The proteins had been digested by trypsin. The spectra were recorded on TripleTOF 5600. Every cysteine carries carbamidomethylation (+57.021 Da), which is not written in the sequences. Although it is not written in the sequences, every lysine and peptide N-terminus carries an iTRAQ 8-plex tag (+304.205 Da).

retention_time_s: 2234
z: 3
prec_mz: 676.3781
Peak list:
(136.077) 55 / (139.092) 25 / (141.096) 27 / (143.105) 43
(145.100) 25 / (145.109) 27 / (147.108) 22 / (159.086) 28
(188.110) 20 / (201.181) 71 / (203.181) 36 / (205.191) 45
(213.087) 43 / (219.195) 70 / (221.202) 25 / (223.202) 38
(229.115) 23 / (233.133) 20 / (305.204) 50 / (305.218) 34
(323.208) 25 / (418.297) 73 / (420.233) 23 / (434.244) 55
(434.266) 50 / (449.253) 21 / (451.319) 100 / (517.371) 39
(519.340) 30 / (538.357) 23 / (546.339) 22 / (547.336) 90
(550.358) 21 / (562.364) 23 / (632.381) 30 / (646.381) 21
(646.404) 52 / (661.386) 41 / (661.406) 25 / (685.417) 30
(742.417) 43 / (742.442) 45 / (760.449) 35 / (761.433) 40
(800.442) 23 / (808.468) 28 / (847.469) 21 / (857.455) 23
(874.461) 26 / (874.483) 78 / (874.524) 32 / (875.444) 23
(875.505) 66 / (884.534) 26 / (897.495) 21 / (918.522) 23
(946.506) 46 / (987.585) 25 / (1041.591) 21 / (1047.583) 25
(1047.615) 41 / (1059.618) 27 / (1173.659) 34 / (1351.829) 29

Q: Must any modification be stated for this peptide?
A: Negative.

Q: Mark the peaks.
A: 418.297: b1, 449.253: y5²⁺, 451.319: y1, 517.371: b2, 538.357: y2, 632.381: b3, 685.417: y3, 761.433: b4, 800.442: y4, 857.455: b5-H2O, 897.495: y5, 918.522: a6, 946.506: b6, 1041.591: b7-H2O, 1059.618: b7

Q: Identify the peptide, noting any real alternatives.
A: LVDENALAPDFSK [confident]

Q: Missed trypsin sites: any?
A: None.

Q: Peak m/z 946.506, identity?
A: The signal at m/z 946.506 is annotated b6: the first 6 residues (LVDENA), charge 1+.

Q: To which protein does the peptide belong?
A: Multimerin 1 (MMRN1, A0ABI7XW06), residues 1066 to 1078.

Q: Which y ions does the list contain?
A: y1, y2, y3, y4 and y5.